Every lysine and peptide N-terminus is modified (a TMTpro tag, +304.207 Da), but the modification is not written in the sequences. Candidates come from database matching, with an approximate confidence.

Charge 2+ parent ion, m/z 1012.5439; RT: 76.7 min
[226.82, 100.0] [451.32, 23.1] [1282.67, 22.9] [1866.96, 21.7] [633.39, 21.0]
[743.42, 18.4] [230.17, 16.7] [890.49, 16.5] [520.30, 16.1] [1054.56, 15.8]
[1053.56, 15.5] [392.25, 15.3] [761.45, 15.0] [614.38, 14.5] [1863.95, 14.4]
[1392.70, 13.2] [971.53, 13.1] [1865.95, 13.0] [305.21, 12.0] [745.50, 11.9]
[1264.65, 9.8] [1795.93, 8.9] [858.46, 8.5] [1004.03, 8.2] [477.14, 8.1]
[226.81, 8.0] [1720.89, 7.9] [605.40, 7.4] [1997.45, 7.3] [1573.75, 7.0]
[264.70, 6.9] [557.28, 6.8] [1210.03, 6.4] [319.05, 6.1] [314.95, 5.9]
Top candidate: SQIQEYLDEYK [99%]
Modifications: only the fixed ones
Formula: C79[13C]14H144N16[15N]4O29
Monoisotopic mass: 2023.0759 Da
Precursor error: -1.3 ppm
Share of listed intensity explained: 48%
Source protein: 4-hydroxyphenylpyruvate dioxygenase (Bd3543, Q6MHJ8)
Protein's organism: Bdellovibrio bacteriovorus
Measured neutral mass: 2023.073 Da
Ion assignments: 451.32 (y1) | 633.39 (b3) | 743.42 (y3) | 890.49 (b5) | 520.30 (b2) | 1054.56 (b6 13C) | 1053.56 (b6) | 392.25 (b1) | 761.45 (b4) | 614.38 (y2) | 1392.70 (b9-H2O) | 971.53 (y5) | 305.21 (intact tag) | 1264.65 (b8-NH3) | 858.46 (y4) | 1004.03 (prec-NH3++) | 605.40 (a3) | 1573.75 (b10)

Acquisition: The origin of the sample is Bdellovibrio bacteriovorus HD100. Sample conditions: strain: HD100 and K-12 MG1655; material: cell pellet; genotype: wild type; medium: Ca/HEPES buffer. The digesting enzyme was trypsin. The spectra were recorded on Orbitrap Fusion Lumos.